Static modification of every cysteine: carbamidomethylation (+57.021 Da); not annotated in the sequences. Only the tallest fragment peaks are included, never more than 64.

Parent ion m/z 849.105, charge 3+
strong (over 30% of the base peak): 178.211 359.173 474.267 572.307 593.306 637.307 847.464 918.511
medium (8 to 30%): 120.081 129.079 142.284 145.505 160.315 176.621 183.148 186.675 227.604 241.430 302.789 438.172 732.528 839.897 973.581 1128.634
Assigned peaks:
y4+ 474.267
y7+ +LIM(ox) 847.464
y8+ +A 918.511
y10+ +PI 1128.634
b5+ 593.306
Likeliest peptide: HVLDQPPLEDTDGPIALIM(ox)TPTR
Chance of being right: 0.60
Competing matches: none in contention
Precursor neutral mass: 2544.293 Da

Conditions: The study's record names Spodoptera frugiperda and Trichoplusia ni. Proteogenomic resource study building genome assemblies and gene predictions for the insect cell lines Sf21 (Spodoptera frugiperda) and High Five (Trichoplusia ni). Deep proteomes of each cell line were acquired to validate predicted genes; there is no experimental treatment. Conditions of this sample: strain: High Five; material: cells; extract: tryptic peptides, high pH reversed-phase prefractionated; method: MaxQuant Andromeda peak list, HCD FTMS. Cleavage enzyme: trypsin. Fragment m/z values are singly charged equivalents where a charge could be assigned, and as recorded otherwise.